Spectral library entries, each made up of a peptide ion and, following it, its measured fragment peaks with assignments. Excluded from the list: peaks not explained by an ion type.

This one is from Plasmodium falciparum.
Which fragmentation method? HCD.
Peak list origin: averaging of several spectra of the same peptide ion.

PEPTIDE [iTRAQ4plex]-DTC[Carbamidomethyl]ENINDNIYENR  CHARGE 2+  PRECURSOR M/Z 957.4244
136.076 37 immonium Y
145.109 30 tag ion
158.092 11 y1-NH3
175.119 53 y1
200.140 15 internal-NI-CO
216.099 24 internal-EN-CO
226.083 18 internal-EN-H2O
228.134 20 internal-NI
230.077 25 internal-ND
244.093 30 internal-EN
260.136 85 b1
272.136 29 y2-NH3
289.162 75 y2
333.189 13 a2
344.121 14 internal-NDN
361.184 31 b2
418.205 20 y3
457.204 12 internal-NIND
493.220 33 a3
521.215 32 b3
564.241 15 y4-NH3
581.269 41 y4
622.262 20 a4
650.258 55 b4
694.354 15 y5
736.305 13 a5
764.302 96 b5
791.369 15 y6-NH3
808.396 100 y6
849.390 11 a6
877.385 31 b6
923.423 21 y7
948.914 21 parent-NH3++
1020.441 13 y8-NH3
1037.467 61 y8
1106.453 14 b8
1150.550 27 y9
1220.497 12 b9
1247.565 11 y10-NH3
1264.592 32 y10
1393.634 16 y11
1654.711 11 y13
Match probability: 99%

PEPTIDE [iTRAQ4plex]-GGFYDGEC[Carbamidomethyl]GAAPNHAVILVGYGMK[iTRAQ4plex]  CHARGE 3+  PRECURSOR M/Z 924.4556
110.071 74 immonium H
133.043 6 immonium C(cam)
136.076 14 immonium Y
145.108 20 tag ion
181.109 6 internal-HA-CO
202.130 7 b1
209.104 16 internal-HA
212.103 14 internal-PN
213.160 6 internal-VI
259.152 11 b2
278.114 7 internal-GYG
284.197 7 internal-AVI
289.096 9 internal-C[Carbamidomethyl]GA
291.215 79 y1
308.172 9 internal-HAV
349.163 19 internal-PNH
378.226 32 a3
406.221 40 b3
420.200 21 internal-APNH
422.256 26 y2
479.278 60 y3
519.268 15 internal-PNHAV
541.290 15 a4
569.285 26 b4
632.352 10 internal-PNHAVI
642.341 31 y4
684.312 81 b5
699.363 100 y5
741.334 15 b6
789.333 37 b14++
798.432 55 y6
816.341 9 b15-NH3++
824.852 39 b15++
842.382 8 a7
870.376 29 b7
874.385 28 b16++
911.516 44 y7
930.929 12 b17++
1024.600 35 y8
1030.406 9 b8
1087.427 20 b9
1123.668 23 y9
1130.469 10 a10
1158.464 34 b10
1194.707 15 y10
1229.502 40 b11
1440.597 10 b13
Match probability: 99%

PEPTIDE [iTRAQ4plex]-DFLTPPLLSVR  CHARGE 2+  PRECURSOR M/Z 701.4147
145.108 12 tag ion
158.092 4 y1-NH3
175.118 5 y1
260.135 16 b1
379.208 7 a2
407.204 21 b2
421.280 5 internal-PPLL
492.293 26 a3
520.289 29 b3
603.326 43 b4-H2O
684.439 15 y6
764.467 12 y7-NH3
781.492 100 y7
882.540 37 y8
995.627 8 y9
Match probability: 99%

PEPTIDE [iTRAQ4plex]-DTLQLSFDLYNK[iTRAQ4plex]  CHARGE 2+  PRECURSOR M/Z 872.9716
136.076 20 immonium Y
145.109 31 tag ion
183.113 3 internal-LS-H2O
201.123 7 internal-LS
207.113 8 internal-SF-CO
235.107 4 internal-SF
260.137 27 b1
291.215 80 y1
333.189 8 a2
343.174 8 b2-H2O
350.134 10 internal-SFD
361.184 33 b2
388.232 15 y2-NH3
405.258 49 y2
446.274 29 a3
456.257 9 b3-H2O
474.268 33 b3
568.322 40 y3
574.333 18 a4
584.315 6 b4-H2O
602.327 100 b4
681.406 42 y4
687.417 4 a5
715.412 23 b5
784.433 9 b6-H2O
796.432 15 y5
802.443 7 b6
864.464 12 parent-NH3++
943.503 12 y6
1030.533 25 y7
1064.542 9 b8
1143.617 15 y8
Match probability: 99%